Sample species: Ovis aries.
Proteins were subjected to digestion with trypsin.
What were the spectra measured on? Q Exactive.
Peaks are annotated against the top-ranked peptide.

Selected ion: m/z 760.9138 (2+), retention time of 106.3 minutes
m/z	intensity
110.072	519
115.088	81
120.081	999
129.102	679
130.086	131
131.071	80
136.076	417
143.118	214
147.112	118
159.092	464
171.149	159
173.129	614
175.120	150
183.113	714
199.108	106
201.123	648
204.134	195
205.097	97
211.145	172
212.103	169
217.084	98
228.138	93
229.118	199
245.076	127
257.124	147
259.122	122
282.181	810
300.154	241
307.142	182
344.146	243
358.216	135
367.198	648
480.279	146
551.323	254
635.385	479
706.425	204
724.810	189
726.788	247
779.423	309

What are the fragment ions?
147.112: y1, 204.134: y2, 367.198: y3, 480.279: y4, 551.323: y5, 779.423: y7, 201.123: b2, 129.102: y1-H2O, 130.086: y1-NH3, 183.113: b2-H2O, 282.181: b3-H2O, 173.129: a2, 229.118: internal-EV, 245.076: internal-DE, 300.154: internal-LDA, 344.146: internal-VDE, 136.076: immonium Y

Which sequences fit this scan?
#1 VTVVDEVLDALYGK: 99%

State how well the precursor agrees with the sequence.
The m/z calculates to 760.9140, so the error is -0.2 ppm.

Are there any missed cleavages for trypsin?
Missed sites: 0.

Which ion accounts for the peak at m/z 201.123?
It is b2 at m/z 201.123: the first 2 residues (VT), charge 1+.